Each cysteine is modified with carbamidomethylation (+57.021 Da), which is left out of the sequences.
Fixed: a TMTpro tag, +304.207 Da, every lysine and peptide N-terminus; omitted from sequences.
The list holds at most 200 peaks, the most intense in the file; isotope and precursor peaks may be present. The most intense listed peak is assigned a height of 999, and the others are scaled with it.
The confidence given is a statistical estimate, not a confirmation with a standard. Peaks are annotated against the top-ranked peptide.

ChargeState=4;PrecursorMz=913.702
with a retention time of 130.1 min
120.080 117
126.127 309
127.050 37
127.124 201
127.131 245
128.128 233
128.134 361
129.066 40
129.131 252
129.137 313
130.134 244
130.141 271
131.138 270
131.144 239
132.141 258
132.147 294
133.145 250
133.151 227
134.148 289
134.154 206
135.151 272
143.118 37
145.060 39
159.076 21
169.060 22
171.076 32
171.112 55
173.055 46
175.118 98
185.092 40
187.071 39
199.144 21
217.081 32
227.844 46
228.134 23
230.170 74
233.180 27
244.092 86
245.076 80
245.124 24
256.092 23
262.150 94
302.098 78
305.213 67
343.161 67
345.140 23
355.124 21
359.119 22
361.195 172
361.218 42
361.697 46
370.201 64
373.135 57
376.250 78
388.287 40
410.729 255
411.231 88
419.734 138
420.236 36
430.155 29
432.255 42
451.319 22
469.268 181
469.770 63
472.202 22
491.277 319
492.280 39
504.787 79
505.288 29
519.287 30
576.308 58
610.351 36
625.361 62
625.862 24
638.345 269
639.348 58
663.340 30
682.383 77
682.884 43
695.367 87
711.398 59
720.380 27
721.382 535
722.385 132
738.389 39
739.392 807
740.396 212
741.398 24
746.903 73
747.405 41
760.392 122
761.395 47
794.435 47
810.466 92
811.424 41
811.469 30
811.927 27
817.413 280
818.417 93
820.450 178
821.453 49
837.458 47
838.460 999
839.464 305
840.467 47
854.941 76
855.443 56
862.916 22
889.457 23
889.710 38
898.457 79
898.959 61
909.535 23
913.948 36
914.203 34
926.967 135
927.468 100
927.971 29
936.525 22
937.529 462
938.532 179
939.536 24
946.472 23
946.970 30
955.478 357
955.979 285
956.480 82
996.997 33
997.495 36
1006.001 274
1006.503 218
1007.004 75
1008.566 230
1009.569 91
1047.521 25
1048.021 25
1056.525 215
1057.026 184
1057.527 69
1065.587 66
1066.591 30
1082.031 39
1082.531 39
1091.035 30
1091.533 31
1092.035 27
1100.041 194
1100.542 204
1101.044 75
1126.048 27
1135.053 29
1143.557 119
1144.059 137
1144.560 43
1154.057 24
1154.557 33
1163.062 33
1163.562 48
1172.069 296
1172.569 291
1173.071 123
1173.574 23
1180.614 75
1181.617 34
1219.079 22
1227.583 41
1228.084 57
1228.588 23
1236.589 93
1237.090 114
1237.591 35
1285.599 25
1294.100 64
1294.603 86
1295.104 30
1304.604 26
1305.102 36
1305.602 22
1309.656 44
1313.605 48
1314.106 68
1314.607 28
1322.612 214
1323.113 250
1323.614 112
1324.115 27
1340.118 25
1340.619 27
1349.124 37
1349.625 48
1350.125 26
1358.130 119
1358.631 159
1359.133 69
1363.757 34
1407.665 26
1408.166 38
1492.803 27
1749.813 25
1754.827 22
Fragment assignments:
175.118: y1 +R
262.150: y2 +S
361.218: y3 +V
432.255: y4 +A
519.287: y5 +S
576.308: y6 +G
663.340: y7 +S
760.392: y8 +P
817.413: y9 +G
625.361: y10²⁺ +K
1363.757: y11 +N
682.383: y11²⁺
1492.803: y12 +E
746.903: y12²⁺
811.424: y13²⁺ +E
854.941: y14²⁺ +S
898.457: y15²⁺ +S
926.967: y16²⁺ +G
955.478: y17²⁺ +G
1006.001: y18²⁺ +T
1056.525: y19²⁺ +T
1100.041: y20²⁺ +S
1143.557: y21²⁺ +S
1172.069: y22²⁺ +G
1236.589: y23²⁺ +E
1294.100: y24²⁺ +D
1322.612: y25²⁺ +G
1358.130: y26²⁺ +A
1407.665: y27²⁺ +V
376.250: b1 +A
491.277: b2 +D
638.345: b3 +F
739.392: b4 +T
838.460: b5 +V
937.529: b6 +V
1008.566: b7 +A
1065.587: b8 +G
1180.614: b9 +D
1309.656: b10 +E
245.124: y2-NH3
738.389: y12-NH3²⁺
889.457: y15-H2O²⁺
946.472: y17-H2O²⁺
946.970: y17-NH3²⁺
996.997: y18-H2O²⁺
1047.521: y19-H2O²⁺
1091.035: y20-H2O²⁺
1135.053: y21-NH3²⁺
1163.062: y22-H2O²⁺
1227.583: y23-H2O²⁺
1285.599: y24-NH3²⁺
1313.605: y25-H2O²⁺
1349.124: y26-H2O²⁺
721.382: b4-H2O
820.450: b5-H2O
610.351: a3
711.398: a4
810.466: a5
909.535: a6
127.050: internal GS-H2O
129.066: internal AG
143.118: internal VA-CO
145.060: internal GS
159.076: internal TG
169.060: internal EG-H2O
171.112: internal VA
173.055: internal GD
185.092: internal PS
187.071: internal EG
199.144: internal VV
217.081: internal SE
228.134: internal VAG
244.092: internal EN
245.076: internal DE
302.098: internal GDE
343.161: internal VAGD
355.124: internal EEN-H2O
359.119: internal GDEG
373.135: internal EEN
120.080: immonium F
305.213: cleaved tag
126.127: reporter ion
127.124: reporter ion
127.131: reporter ion
128.128: reporter ion
128.134: reporter ion
129.131: reporter ion
129.137: reporter ion
130.134: reporter ion
130.141: reporter ion
131.138: reporter ion
131.144: reporter ion
132.141: reporter ion
132.147: reporter ion
133.145: reporter ion
133.151: reporter ion
134.148: reporter ion
134.154: reporter ion
135.151: reporter ion
492.280: b2+i
625.862: y10²⁺+i
639.348: b3+i
682.884: y11²⁺+i
722.385: b4-H2O+i
740.396: b4+i
741.398: b4+2i
747.405: y12²⁺+i
761.395: y8+i
811.469: a5+i
811.927: y13²⁺+i
818.417: y9+i
821.453: b5-H2O+i
839.464: b5+i
840.467: b5+2i
855.443: y14²⁺+i
898.959: y15²⁺+i
927.468: y16²⁺+i
927.971: y16²⁺+2i
938.532: b6+i
939.536: b6+2i
955.979: y17²⁺+i
956.480: y17²⁺+2i
997.495: y18-H2O²⁺+i
1006.503: y18²⁺+i
1007.004: y18²⁺+2i
1009.569: b7+i
1048.021: y19-H2O²⁺+i
1057.026: y19²⁺+i
1057.527: y19²⁺+2i
1066.591: b8+i
1091.533: y20-H2O²⁺+i
1092.035: y20-H2O²⁺+2i
1100.542: y20²⁺+i
1101.044: y20²⁺+2i
1144.059: y21²⁺+i
1144.560: y21²⁺+2i
1163.562: y22-H2O²⁺+i
1172.569: y22²⁺+i
1173.071: y22²⁺+2i
1173.574: y22²⁺+3i
1181.617: b9+i
1228.084: y23-H2O²⁺+i
1228.588: y23-H2O²⁺+2i
1237.090: y23²⁺+i
1237.591: y23²⁺+2i
1294.603: y24²⁺+i
1295.104: y24²⁺+2i
1314.106: y25-H2O²⁺+i
1314.607: y25-H2O²⁺+2i
1323.113: y25²⁺+i
1323.614: y25²⁺+2i
1324.115: y25²⁺+3i
1349.625: y26-H2O²⁺+i
1350.125: y26-H2O²⁺+2i
1358.631: y26²⁺+i
1359.133: y26²⁺+2i
1408.166: y27²⁺+i
Match: ADFTVVAGDEGSSTTGGSSEENKGPSGSAVSR
Confidence: 99%
Molecular formula: C138[13C]14H245N39[15N]4O60
Explained intensity: 89%
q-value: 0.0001
Taxon: Homo sapiens
Precursor neutral mass: 3650.779 Da

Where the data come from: The analysed material came from Homo sapiens. Sample details: method: TMTpro 18-plex, Orbitrap HCD MS2. The peptides come from proteins digested with trypsin. Ion dissociation was performed by HCD.